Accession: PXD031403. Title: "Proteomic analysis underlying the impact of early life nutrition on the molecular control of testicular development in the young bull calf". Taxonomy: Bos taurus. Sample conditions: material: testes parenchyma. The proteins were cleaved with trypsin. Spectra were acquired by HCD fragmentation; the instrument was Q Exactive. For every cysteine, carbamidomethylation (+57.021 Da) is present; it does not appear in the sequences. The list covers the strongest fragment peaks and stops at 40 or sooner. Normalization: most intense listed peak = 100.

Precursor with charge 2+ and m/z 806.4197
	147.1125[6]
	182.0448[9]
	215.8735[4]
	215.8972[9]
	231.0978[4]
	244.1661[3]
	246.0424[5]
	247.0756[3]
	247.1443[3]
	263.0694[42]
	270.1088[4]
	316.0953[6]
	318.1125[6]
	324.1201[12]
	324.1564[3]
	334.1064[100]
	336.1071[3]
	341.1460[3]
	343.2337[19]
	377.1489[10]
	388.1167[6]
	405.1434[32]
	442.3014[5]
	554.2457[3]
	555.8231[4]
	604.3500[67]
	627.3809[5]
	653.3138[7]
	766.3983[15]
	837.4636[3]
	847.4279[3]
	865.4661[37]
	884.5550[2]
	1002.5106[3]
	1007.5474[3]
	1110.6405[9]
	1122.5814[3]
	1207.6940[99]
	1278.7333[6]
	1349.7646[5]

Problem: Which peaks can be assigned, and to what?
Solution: 147.1125 (y1), 343.2337 (y3), 442.3014 (y4), 1110.6405 (y10), 555.8231 (y10++), 1207.6940 (y11), 604.3500 (y11++), 1278.7333 (y12), 1349.7646 (y13), 263.0694 (b2), 334.1064 (b3), 405.1434 (b4), 270.1088 (b3-CH4SO), 316.0953 (b3-H2O), 341.1460 (b4-CH4SO), 377.1489 (a4), 231.0978 (int(ET)), 324.1564 (int(PPE)), 554.2457 (int(PPETE)), 653.3138 (int(PPETEV))

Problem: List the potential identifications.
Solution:
  DM[Oxidation]AAPPETEVIVPVK, probability 99%

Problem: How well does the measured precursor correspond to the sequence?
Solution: The error is +1.4 ppm, given a calculated m/z of 806.4186.